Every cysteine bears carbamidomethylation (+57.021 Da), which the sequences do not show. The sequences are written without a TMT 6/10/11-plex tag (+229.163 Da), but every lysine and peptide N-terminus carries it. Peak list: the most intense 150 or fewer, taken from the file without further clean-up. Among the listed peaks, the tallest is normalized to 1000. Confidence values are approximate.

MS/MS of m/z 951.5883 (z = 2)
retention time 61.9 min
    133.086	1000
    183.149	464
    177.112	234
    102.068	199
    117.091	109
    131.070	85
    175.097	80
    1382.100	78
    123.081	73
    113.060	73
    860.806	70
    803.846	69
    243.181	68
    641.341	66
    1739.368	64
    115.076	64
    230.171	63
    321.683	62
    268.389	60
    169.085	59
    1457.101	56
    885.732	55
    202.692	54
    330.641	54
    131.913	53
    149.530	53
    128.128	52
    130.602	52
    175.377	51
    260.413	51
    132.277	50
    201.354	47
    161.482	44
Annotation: no ion series assigned
Ranked matches: none found

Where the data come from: Sample from Mus musculus. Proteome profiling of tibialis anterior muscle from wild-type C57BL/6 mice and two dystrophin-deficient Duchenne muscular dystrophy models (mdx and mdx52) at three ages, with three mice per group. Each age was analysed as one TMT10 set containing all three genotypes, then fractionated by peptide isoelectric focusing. Conditions of this sample: strain: C57BL/6 background; material: tibialis anterior muscle; health: mixed: healthy and Duchenne muscular dystrophy models; time: 16 weeks of age; multiplexed genotypes: wild type, mdx, mdx52 (3 mice each); fraction: IEF fraction 07. Protease: trypsin. Acquisition: HCD on Q Exactive.